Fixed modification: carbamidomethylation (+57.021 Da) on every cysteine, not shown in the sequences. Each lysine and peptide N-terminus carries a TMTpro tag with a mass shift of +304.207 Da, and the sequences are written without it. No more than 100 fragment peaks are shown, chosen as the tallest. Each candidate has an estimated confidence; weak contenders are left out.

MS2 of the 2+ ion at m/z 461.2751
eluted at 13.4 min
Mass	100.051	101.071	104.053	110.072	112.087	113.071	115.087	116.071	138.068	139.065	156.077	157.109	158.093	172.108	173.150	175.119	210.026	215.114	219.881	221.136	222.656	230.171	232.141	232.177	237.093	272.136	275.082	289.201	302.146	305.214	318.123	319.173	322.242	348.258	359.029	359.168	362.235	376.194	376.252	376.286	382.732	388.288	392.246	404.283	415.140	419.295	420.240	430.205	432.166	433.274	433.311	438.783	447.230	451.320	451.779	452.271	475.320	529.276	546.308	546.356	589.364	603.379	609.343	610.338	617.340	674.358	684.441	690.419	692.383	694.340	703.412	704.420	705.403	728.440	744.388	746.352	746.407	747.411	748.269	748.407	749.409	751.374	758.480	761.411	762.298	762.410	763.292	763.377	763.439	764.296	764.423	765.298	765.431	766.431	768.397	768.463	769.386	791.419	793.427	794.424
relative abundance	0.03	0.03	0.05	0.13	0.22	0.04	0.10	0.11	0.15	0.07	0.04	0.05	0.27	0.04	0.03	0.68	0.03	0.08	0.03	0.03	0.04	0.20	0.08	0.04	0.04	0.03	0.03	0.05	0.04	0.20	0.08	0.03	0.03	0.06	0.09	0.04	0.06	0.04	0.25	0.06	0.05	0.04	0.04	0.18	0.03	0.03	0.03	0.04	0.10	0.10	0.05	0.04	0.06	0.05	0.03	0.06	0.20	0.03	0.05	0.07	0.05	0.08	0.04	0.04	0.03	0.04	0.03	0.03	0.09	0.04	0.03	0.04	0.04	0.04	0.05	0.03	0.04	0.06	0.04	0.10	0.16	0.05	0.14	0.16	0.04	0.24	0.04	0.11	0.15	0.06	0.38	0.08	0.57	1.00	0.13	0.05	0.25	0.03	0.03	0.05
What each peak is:
mz,ion
112.087,R-NH3 immonium
157.109,y1-H2O
158.093,y1-NH3
175.119,y1
215.114,y2-NH3
232.141,y2
302.146,y3-NH3
305.214,intact tag
319.173,y3
348.258,a1
359.168,y4-NH3
376.194,y4
376.252,b1
430.205,y5-NH3
447.230,y5
452.271,p-H2O^2
475.320,b2
529.276,y6-NH3
546.356,b3
603.379,b4
Leading candidate: AVAGSGR, 99%
Modified residues: only the fixed ones
Molecular formula: C32[13C]7H69N11[15N]2O12
Theoretical neutral mass: 920.5364 Da
Error: -0.8 ppm
Share of listed intensity explained: 27%
Bond coverage: 6 of 6
Observed mass: 920.536 Da

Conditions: The sample material stems from Arabidopsis thaliana. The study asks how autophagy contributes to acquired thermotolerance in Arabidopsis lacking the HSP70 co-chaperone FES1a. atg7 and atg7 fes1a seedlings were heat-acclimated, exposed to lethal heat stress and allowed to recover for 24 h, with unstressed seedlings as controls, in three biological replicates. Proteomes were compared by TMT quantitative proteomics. Conditions of this sample: material: seedlings; medium: MS solid medium. The sample was digested using trypsin. Precursors were fragmented using HCD; instrument: Q Exactive HF.